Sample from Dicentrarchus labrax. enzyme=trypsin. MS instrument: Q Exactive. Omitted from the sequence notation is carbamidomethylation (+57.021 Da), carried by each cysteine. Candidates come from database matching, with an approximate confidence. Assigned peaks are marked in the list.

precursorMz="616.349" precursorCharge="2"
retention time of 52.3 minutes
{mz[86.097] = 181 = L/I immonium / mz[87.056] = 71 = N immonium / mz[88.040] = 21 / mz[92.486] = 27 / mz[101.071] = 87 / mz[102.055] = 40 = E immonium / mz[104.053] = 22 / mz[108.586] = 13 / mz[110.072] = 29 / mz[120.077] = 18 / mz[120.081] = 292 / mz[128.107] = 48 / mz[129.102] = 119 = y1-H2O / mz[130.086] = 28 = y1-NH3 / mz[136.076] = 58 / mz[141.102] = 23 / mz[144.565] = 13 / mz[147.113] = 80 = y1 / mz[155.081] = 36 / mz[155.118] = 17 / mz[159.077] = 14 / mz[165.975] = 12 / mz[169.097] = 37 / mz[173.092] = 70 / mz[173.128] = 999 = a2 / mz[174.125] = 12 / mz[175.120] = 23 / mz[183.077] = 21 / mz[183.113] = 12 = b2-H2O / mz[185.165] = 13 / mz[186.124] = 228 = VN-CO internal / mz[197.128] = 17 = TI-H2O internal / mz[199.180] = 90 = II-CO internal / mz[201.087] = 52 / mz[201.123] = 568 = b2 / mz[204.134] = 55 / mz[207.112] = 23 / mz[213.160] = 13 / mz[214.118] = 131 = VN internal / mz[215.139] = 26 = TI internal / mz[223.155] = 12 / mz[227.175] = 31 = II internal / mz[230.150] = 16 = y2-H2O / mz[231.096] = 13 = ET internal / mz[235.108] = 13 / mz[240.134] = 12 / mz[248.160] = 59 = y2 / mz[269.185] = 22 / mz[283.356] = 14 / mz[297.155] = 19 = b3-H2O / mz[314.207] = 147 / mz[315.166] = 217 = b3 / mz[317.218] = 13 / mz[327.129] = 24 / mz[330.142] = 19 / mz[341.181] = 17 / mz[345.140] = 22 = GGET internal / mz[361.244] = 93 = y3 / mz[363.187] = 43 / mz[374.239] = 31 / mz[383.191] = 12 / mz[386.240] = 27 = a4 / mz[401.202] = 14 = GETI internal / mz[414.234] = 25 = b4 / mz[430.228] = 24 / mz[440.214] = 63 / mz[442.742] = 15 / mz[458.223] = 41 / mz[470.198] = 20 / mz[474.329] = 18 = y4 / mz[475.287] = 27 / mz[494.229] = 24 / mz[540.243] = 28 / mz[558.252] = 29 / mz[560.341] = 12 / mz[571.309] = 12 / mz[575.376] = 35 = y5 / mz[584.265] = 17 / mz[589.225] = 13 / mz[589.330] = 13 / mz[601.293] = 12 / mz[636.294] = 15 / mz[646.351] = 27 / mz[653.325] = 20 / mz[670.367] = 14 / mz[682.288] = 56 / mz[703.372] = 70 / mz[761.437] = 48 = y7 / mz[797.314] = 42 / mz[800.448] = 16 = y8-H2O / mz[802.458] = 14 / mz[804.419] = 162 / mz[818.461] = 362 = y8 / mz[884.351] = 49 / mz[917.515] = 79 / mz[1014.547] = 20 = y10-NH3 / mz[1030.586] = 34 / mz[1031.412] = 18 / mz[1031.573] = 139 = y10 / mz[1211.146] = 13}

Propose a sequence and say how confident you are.
TVNVGGETIITK
Assignment confidence: high, 99%

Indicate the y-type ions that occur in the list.
y1, y2, y3, y4, y5, y7, y8 and y10.

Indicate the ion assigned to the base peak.
Ion a2 is the peak at m/z 173.128: the first 2 residues (TV), charge 1+, minus CO.